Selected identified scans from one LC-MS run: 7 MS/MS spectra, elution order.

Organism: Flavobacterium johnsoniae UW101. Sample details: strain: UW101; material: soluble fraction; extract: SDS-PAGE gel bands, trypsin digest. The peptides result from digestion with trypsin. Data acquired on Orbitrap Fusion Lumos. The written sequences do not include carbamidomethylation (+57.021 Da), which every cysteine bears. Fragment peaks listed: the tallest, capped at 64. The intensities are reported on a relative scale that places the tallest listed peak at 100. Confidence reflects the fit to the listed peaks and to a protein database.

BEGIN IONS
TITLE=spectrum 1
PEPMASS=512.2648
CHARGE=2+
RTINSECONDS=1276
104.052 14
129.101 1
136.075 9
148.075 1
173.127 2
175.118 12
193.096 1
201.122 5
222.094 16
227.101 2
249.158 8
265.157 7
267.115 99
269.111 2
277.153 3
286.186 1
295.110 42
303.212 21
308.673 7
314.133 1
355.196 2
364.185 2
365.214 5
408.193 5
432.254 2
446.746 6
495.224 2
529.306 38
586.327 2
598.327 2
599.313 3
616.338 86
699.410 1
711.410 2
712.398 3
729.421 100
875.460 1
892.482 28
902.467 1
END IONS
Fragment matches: 729.421 -> y6 | 267.115 -> a2 | 616.338 -> y5 | 295.110 -> b2 | 529.306 -> y4 | 892.482 -> y7 | 303.212 -> y2 | 104.052 -> imm(M) | 175.118 -> y1 | 136.075 -> imm(Y) | 249.158 -> internal YI-CO | 265.157 -> y4²⁺ | 308.673 -> y5²⁺ | 446.746 -> y7²⁺ | 201.122 -> internal IS | 408.193 -> b3 | 365.214 -> y6²⁺ | 599.313 -> y5-NH3 | 712.398 -> y6-NH3 | 277.153 -> internal YI | 711.410 -> y6-H2O | 173.127 -> internal IS-CO | 364.185 -> internal YIS | 355.196 -> internal PEK | 598.327 -> y5-H2O | 432.254 -> y3 | 227.101 -> internal PE | 495.224 -> b4 | 286.186 -> y2-NH3 | 875.460 -> y7-NH3 | 314.133 -> internal SPE
Putative peptide: MYISPEKR, 99%

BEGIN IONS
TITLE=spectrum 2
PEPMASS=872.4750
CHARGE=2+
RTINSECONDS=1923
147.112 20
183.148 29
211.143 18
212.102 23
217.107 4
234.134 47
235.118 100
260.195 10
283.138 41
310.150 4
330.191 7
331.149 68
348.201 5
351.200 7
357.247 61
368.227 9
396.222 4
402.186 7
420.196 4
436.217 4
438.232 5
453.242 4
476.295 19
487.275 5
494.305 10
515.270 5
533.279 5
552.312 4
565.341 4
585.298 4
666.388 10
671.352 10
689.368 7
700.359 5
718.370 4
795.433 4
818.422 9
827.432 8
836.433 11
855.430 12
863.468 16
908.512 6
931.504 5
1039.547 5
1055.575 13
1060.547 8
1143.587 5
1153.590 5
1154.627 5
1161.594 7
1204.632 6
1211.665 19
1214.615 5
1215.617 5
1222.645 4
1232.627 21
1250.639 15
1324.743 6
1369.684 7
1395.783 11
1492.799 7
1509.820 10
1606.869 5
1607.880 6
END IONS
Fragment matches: 235.118 -> b2 | 331.149 -> b3-H2O | 357.247 -> y3 | 283.138 -> internal PNA | 183.148 -> internal PI-CO | 212.102 -> internal PN | 1232.627 -> b12-H2O | 147.112 -> y1 | 476.295 -> y4-H2O | 1211.665 -> y11 | 211.143 -> internal PI | 863.468 -> precursor-H2O²⁺ | 1250.639 -> b12 | 1055.575 -> y9 | 1395.783 -> y13 | 836.433 -> b8 | 494.305 -> y4 | 671.352 -> b7-H2O | 1509.820 -> y14 | 260.195 -> y2 | 666.388 -> y6 | 818.422 -> b8-H2O | 1060.547 -> b10-H2O | 402.186 -> b4-H2O | 1161.594 -> b11-H2O | 1492.799 -> y14-NH3 | 1369.684 -> b13-H2O | 689.368 -> b7 | 1607.880 -> y15 isotope | 908.512 -> y8 | 1324.743 -> y12 | 533.279 -> b5 | 515.270 -> b5-H2O | 1606.869 -> y15 | 931.504 -> b9-H2O | 348.201 -> internal HPI | 217.107 -> b2-H2O | 565.341 -> y5 | 420.196 -> b4 | 1222.645 -> a12 | 310.150 -> internal TAH | 795.433 -> y7 | 453.242 -> internal PNAIG | 552.312 -> internal PNAIGV | 396.222 -> internal PNAI
Putative peptide: HPNAIGVFLETAHPIK, 99%

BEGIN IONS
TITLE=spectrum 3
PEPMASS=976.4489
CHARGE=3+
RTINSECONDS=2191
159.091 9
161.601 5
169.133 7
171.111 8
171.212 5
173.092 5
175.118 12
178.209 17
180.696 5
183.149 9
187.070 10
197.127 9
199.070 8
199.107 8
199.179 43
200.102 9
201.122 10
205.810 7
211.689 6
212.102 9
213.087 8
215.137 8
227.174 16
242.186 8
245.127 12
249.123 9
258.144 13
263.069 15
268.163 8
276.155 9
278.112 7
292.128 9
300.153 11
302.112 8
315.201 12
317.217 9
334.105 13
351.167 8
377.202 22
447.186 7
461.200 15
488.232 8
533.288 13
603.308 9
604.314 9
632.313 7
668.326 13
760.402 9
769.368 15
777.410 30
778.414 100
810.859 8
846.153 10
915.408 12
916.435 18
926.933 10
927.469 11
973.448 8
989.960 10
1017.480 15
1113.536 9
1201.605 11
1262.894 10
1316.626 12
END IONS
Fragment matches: 199.179 -> a2 | 377.202 -> y3 | 916.435 -> y7 | 227.174 -> b2 | 1017.480 -> y8 | 769.368 -> y6 | 668.326 -> y5 | 258.144 -> y2-H2O | 334.105 -> internal GEM(ox) | 1316.626 -> y11 | 1201.605 -> y10 | 300.153 -> internal LGE | 989.960 -> y17-NH3²⁺ | 159.091 -> imm(W) | 1113.536 -> y9-NH3 | 276.155 -> y2 | 488.232 -> y4-NH3 | 447.186 -> internal LGEM(ox)
Putative peptide: ILGEM(ox)DWAQQAQSHDALTFTYQTEK, 90%

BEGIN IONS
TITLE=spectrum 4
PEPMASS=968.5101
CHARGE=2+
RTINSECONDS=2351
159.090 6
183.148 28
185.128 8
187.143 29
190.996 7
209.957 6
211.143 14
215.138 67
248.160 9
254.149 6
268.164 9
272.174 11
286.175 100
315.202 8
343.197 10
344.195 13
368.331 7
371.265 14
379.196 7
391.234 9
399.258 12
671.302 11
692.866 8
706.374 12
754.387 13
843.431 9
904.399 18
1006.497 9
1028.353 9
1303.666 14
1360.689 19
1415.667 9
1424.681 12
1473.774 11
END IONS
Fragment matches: 286.175 -> b3 | 215.138 -> b2 | 187.143 -> a2 | 1360.689 -> y12-CH4SO | 1303.666 -> y11-CH4SO | 371.265 -> a4 | 1424.681 -> y12 | 706.374 -> y6-CH4SO | 399.258 -> b4 | 1473.774 -> y13-CH4SO | 671.302 -> y5 | 843.431 -> y7-CH4SO | 1006.497 -> y8-CH4SO | 268.164 -> b3-H2O | 248.160 -> y2 | 185.128 -> internal LA
Putative peptide: TLAIIGPSLYHVM(ox)FETK, 90%

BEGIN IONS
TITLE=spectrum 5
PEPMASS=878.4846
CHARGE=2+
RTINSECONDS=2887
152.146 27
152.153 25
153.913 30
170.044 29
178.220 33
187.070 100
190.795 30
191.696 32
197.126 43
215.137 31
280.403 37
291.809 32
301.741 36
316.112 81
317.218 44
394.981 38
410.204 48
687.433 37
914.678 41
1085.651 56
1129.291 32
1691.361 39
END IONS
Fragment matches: 187.070 -> b2 | 316.112 -> b3 | 1085.651 -> y11 | 317.218 -> y3 | 687.433 -> y7
Putative peptide: GEEILEADIVLSAVGIK, 90%

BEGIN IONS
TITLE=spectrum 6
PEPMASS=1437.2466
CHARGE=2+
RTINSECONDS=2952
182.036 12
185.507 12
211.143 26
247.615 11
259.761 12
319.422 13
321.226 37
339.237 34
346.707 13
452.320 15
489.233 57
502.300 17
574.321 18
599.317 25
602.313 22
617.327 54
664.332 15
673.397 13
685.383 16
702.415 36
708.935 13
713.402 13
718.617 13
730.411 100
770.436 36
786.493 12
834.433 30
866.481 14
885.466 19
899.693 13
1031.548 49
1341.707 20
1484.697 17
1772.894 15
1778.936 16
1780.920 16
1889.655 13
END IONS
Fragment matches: 730.411 -> b6 | 489.233 -> internal PIYD | 617.327 -> b5 | 1031.548 -> b9 | 321.226 -> b3-H2O | 702.415 -> a6 | 770.436 -> y7-CH4SO | 339.237 -> b3 | 834.433 -> y7 | 211.143 -> internal PI | 599.317 -> b5-H2O | 602.313 -> internal PIYDI | 885.466 -> y8-CH4SO | 502.300 -> b4 | 1778.936 -> y17-CH4SO | 664.332 -> y5 | 866.481 -> b8-H2O
Putative peptide: KPIYDIPGFPEVLAGDLVDGLM(ox)EQIK, 90%

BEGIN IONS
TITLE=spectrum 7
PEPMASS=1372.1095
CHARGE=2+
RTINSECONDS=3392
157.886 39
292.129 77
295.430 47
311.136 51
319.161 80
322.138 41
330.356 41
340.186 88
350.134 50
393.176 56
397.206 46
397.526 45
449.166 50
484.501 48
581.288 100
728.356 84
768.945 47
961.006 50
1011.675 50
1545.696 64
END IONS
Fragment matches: 581.288 -> y5 | 728.356 -> y6 | 319.161 -> y3 | 292.129 -> b3 | 1545.696 -> y14 | 393.176 -> b4 | 449.166 -> internal FGDE | 322.138 -> internal GYT
Putative peptide: AGYTFGDEIMIALDCAASEFYVDGK, 90%